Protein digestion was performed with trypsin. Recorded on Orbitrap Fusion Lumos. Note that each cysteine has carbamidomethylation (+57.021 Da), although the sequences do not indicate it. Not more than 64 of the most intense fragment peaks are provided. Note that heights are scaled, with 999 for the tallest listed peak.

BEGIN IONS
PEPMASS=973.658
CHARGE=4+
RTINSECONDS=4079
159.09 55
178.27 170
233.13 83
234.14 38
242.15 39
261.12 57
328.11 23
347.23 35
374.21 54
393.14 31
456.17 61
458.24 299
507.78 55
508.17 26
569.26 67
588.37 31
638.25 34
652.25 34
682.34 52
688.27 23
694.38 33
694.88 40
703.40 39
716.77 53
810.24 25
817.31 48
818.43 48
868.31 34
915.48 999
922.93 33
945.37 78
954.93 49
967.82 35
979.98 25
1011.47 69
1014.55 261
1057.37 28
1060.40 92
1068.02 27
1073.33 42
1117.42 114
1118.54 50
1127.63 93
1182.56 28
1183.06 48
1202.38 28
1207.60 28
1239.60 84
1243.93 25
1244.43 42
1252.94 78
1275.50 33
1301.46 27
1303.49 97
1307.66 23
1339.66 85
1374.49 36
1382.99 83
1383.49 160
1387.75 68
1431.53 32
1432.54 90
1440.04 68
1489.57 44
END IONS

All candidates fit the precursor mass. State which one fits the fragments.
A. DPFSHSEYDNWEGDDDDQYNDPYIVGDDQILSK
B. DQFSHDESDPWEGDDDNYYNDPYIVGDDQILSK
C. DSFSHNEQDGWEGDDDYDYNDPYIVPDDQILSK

Choice C (DSFSHNEQDGWEGDDDYDYNDPYIVPDDQILSK). b and y ions with a match: 5 for A, 5 for B and 25 for C.

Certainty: 99%
Fragment ions: W immonium at 159.09, internal PY-CO at 233.13, y2 at 234.14, internal QI at 242.15, internal PY at 261.12, internal PDD at 328.11, y3 at 347.23, internal PYI at 374.21, internal DYN at 393.14, internal PDDQ at 456.17, y8 2+ at 458.24, y9 2+ at 507.78, internal DYND at 508.17, internal PDDQI at 569.26, y5 at 588.37, b11 2+ at 652.25, internal PDDQIL at 682.34, b6 at 688.27, y12 2+ at 694.38, y12 2+ 13C at 694.88, y6 at 703.40, b12 2+ at 716.77, b7 at 817.31, y7 at 818.43, y8 at 915.48, b8 at 945.37, y9 at 1014.55, b9 at 1060.40, b10 at 1117.42, y10 at 1127.63, b21-H2O 2+ at 1243.93, b21-NH3 2+ at 1244.43, b21 2+ at 1252.94, a11 at 1275.50, b22 2+ at 1301.46, b11 at 1303.49, b23-NH3 2+ at 1374.49, b23 2+ at 1382.99, b23 2+ 13C at 1383.49, y12 at 1387.75, b12 at 1432.54, b13 at 1489.57